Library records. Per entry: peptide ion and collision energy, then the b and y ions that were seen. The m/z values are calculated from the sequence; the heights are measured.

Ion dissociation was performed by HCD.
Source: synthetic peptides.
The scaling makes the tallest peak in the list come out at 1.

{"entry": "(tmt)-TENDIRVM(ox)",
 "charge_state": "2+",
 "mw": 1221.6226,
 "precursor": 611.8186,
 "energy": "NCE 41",
 "mz_values": [166.053, 265.122, 331.218, 460.260, 479.761, 529.296, 534.307, 574.303, 689.330, 802.414, 958.516],
 "intensity_values": [0.05, 0.03, 0.06, 0.07, 0.12, 0.01, 0.12, 0.10, 1.00, 0.10, 0.01],
 "annotation": ["y1+", "y2+", "b1+", "b2+", "b6++", "b7++", "y4+", "b3+", "b4+", "b5+", "b6+"]}

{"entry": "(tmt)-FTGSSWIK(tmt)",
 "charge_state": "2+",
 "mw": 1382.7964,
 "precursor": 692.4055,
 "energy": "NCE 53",
 "mz_values": [376.276, 377.239, 478.286, 489.360, 535.308, 622.340, 675.439, 709.372],
 "intensity_values": [0.74, 1.00, 0.37, 0.30, 0.34, 0.51, 0.06, 0.26],
 "annotation": ["y1+", "b1+", "b2+", "y2+", "b3+", "b4+", "y3+", "b5+"]}

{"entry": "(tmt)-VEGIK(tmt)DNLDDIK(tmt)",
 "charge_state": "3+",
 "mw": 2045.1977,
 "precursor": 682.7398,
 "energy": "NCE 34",
 "mz_values": [329.239, 376.276, 458.281, 489.360, 493.326, 515.303, 550.839, 604.387, 607.861, 628.387, 664.403, 709.916, 719.414, 721.916, 766.458, 779.430, 794.969, 832.498, 835.972, 859.490, 946.541, 1061.568],
 "intensity_values": [0.28, 0.34, 0.24, 0.82, 0.11, 0.06, 0.88, 0.46, 0.22, 0.06, 0.14, 0.07, 0.15, 0.44, 0.02, 0.43, 0.13, 0.05, 0.05, 0.12, 1.00, 0.02],
 "annotation": ["b1+", "y1+", "b2+", "y2+", "b5++", "b3+", "b6++", "y3+", "b7++", "b4+", "b8++", "y8++", "y4+", "b9++", "y9++", "b10++", "y10++", "y5+", "b11++", "y11++", "y6+", "y7+"]}

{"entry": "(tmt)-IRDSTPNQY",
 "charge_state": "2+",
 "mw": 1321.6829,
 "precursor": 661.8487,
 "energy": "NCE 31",
 "mz_values": [182.081, 310.140, 343.254, 351.211, 401.735, 424.183, 450.261, 499.355, 507.283, 521.235, 571.312, 614.382, 622.283, 701.414, 709.315, 802.462, 980.443, 1013.558, 1141.616],
 "intensity_values": [0.07, 0.11, 0.05, 0.03, 0.11, 0.03, 0.04, 0.03, 0.42, 0.34, 1.00, 0.30, 0.04, 0.06, 0.04, 0.26, 0.04, 0.34, 0.04],
 "annotation": ["y1+", "y2+", "b1+", "b4++", "b5++", "y3+", "b6++", "b2+", "b7++", "y4+", "b8++", "b3+", "y5+", "b4+", "y6+", "b5+", "y8+", "b7+", "b8+"]}

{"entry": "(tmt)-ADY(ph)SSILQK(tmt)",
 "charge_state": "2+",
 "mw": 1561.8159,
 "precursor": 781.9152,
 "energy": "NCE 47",
 "mz_values": [301.207, 376.276, 416.234, 504.334, 617.418, 659.264, 730.502, 746.296, 833.328, 946.412],
 "intensity_values": [0.47, 0.62, 1.00, 0.26, 0.24, 0.15, 0.04, 0.17, 0.22, 0.08],
 "annotation": ["b1+", "y1+", "b2+", "y2+", "y3+", "b3+", "y4+", "b4+", "b5+", "b6+"]}

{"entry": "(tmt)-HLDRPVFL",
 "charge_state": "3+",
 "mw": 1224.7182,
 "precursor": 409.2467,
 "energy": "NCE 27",
 "mz_values": [132.102, 184.118, 279.170, 298.174, 367.229, 376.224, 424.751, 474.285, 475.292, 547.819, 595.340, 631.393, 746.420, 859.504, 947.562],
 "intensity_values": [0.21, 0.03, 0.10, 0.02, 0.11, 0.07, 0.04, 1.00, 0.09, 0.78, 0.04, 0.02, 0.05, 0.01, 0.01],
 "annotation": ["y1+", "b1++", "y2+", "b3++", "b1+", "b4++", "b5++", "b6++", "y4+", "b7++", "b3+", "y5+", "y6+", "y7+", "b6+"]}

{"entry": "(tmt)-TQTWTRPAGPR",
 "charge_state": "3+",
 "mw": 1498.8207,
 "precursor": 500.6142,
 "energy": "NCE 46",
 "mz_values": [175.119, 249.145, 272.172, 327.196, 329.193, 331.218, 377.720, 400.230, 459.276, 470.759, 497.283, 502.280, 521.283, 550.806, 560.324, 585.312, 586.325, 614.835, 663.362, 746.403, 754.432, 847.451, 940.511, 1041.559, 1169.617],
 "intensity_values": [0.42, 0.10, 0.08, 0.03, 0.18, 0.33, 0.03, 0.24, 0.57, 0.04, 1.00, 0.07, 0.04, 0.02, 0.49, 0.04, 0.04, 0.09, 0.03, 0.10, 0.02, 0.06, 0.01, 0.01, 0.01],
 "annotation": ["y1+", "y5++", "y2+", "y6++", "y3+", "b1+", "y7++", "y4+", "b2+", "y8++", "y5+", "b6++", "y9++", "b7++", "b3+", "y10++", "b8++", "b9++", "b10++", "b4+", "y7+", "b5+", "y8+", "y9+", "y10+"]}

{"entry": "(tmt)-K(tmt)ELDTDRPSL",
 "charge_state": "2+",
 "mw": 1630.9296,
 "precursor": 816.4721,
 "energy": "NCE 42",
 "mz_values": [219.134, 316.187, 472.288, 580.832, 587.428, 658.882, 688.362, 716.471, 750.925, 803.389, 829.555, 916.473, 944.582, 1160.656],
 "intensity_values": [0.12, 0.34, 1.00, 0.56, 0.32, 0.19, 0.89, 0.28, 0.13, 0.11, 0.10, 0.10, 0.56, 0.33],
 "annotation": ["y2+", "y3+", "y4+", "b6++", "b1+", "b7++", "y6+", "b2+", "b9++", "y7+", "b3+", "y8+", "b4+", "b6+"]}

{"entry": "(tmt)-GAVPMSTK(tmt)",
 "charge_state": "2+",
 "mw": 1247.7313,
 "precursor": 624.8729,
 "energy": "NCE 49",
 "mz_values": [287.192, 358.229, 376.276, 457.297, 477.323, 554.350, 564.355, 685.390, 695.396, 792.449, 891.517],
 "intensity_values": [0.35, 1.00, 0.17, 0.35, 0.08, 0.02, 0.12, 0.02, 0.05, 0.18, 0.01],
 "annotation": ["b1+", "b2+", "y1+", "b3+", "y2+", "b4+", "y3+", "b5+", "y4+", "y5+", "y6+"]}

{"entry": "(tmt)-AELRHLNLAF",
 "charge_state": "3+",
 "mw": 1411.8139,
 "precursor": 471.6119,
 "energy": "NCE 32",
 "mz_values": [166.086, 237.123, 350.221, 418.751, 430.250, 475.293, 532.314, 588.856, 624.375, 699.435, 1063.621],
 "intensity_values": [0.18, 0.03, 0.02, 0.08, 0.04, 0.09, 1.00, 0.35, 0.21, 0.01, 0.01],
 "annotation": ["y1+", "y2+", "b4++", "b5++", "b2+", "b6++", "b7++", "b8++", "b9++", "b4+", "b7+"]}

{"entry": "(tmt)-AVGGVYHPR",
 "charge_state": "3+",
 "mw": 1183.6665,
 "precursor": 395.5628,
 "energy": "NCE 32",
 "mz_values": [175.119, 205.119, 272.172, 286.651, 301.207, 393.206, 400.276, 409.231, 457.297, 514.319, 572.294, 613.387, 671.362, 728.384, 776.450, 785.405, 913.509],
 "intensity_values": [0.61, 0.12, 0.61, 0.05, 0.15, 0.02, 0.11, 0.39, 0.25, 1.00, 0.52, 0.46, 0.03, 0.03, 0.15, 0.06, 0.01],
 "annotation": ["y1+", "y3++", "y2+", "y4++", "b1+", "y7++", "b2+", "y3+", "b3+", "b4+", "y4+", "b5+", "y5+", "y6+", "b6+", "y7+", "b7+"]}

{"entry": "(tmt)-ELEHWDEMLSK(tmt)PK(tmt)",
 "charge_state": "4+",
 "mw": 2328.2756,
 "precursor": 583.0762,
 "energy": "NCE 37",
 "mz_values": [359.213, 369.703, 376.276, 415.797, 459.313, 462.742, 469.276, 472.297, 473.328, 515.855, 520.256, 581.375, 584.777, 601.339, 619.659, 645.896, 650.297, 657.697, 703.410, 706.840, 738.398, 796.450, 830.586, 864.979, 917.618, 1030.703],
 "intensity_values": [0.09, 0.41, 0.24, 0.10, 0.31, 0.08, 0.02, 0.36, 0.54, 0.34, 0.45, 0.39, 0.39, 1.00, 0.03, 0.61, 0.08, 0.02, 0.99, 0.01, 0.55, 0.47, 0.02, 0.02, 0.03, 0.02],
 "annotation": ["b1+", "b4++", "y1+", "y3++", "y4++", "b5++", "y8+++", "b2+", "y2+", "y5++", "b6++", "y6++", "b7++", "b3+", "b11+++", "y7++", "b8++", "y12+++", "y8++", "b9++", "b4+", "y9++", "y3+", "y10++", "y4+", "y5+"]}

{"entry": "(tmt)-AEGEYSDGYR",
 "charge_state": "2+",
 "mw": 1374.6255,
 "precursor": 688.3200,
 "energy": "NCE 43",
 "mz_values": [175.119, 301.207, 338.182, 395.204, 430.250, 487.271, 510.231, 597.263, 616.314, 760.326, 779.377, 866.409, 946.390, 981.436, 1038.458, 1075.433],
 "intensity_values": [0.40, 0.15, 0.03, 1.00, 0.14, 0.07, 0.02, 0.02, 0.25, 0.06, 0.07, 0.03, 0.05, 0.11, 0.05, 0.02],
 "annotation": ["y1+", "b1+", "y2+", "y3+", "b2+", "b3+", "y4+", "y5+", "b4+", "y6+", "b5+", "b6+", "y8+", "b7+", "b8+", "y9+"]}